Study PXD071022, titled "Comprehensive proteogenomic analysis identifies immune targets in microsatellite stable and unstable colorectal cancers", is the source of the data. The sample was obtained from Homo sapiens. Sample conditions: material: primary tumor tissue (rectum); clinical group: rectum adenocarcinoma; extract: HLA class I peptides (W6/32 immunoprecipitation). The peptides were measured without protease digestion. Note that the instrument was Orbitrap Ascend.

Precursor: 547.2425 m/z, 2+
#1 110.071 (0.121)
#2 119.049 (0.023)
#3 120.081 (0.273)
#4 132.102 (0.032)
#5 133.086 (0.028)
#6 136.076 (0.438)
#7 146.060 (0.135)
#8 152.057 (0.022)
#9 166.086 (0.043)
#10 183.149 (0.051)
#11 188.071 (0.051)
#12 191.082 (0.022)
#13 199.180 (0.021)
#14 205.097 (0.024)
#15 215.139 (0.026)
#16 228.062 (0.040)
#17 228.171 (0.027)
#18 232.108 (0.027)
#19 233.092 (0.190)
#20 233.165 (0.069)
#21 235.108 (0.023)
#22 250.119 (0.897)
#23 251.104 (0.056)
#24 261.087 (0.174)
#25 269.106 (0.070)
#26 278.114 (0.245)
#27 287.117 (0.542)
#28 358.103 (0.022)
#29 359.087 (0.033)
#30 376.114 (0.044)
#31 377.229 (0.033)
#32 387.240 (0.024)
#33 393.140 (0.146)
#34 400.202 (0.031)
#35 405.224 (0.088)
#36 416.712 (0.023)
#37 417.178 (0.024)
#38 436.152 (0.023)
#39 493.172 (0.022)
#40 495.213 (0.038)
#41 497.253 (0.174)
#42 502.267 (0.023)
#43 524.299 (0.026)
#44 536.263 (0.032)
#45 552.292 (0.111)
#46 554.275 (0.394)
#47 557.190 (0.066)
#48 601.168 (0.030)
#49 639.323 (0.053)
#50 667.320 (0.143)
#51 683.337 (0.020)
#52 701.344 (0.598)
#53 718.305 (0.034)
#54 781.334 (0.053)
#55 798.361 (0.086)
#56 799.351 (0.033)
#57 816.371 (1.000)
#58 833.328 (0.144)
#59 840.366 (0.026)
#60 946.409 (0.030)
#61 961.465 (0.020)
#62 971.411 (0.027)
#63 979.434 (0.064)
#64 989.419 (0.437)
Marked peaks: 287.117 = y2; 400.202 = y3; 497.253 = y4; 554.275 = y5; 701.344 = y6; 816.371 = y7; 979.434 = y8; 278.114 = b2; 393.140 = b3; 269.106 = y2-H2O; 798.361 = y7-H2O; 261.087 = b2-NH3; 376.114 = b3-NH3; 250.119 = a2; 205.097 = int(FG); 405.224 = int(GPIH); 417.178 = int(DFGP); 110.071 = immonium H; 120.081 = immonium F; 136.076 = immonium Y
What it could be:
- NYDFGPIHM: high, 99%
Modifications: none | Molecular formula: C50H68N12O14S | Calculated monoisotopic mass: 1092.4699 Da | Precursor mass error: +0.5 ppm | Bond coverage: 7 of 8 | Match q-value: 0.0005 | Species: Homo sapiens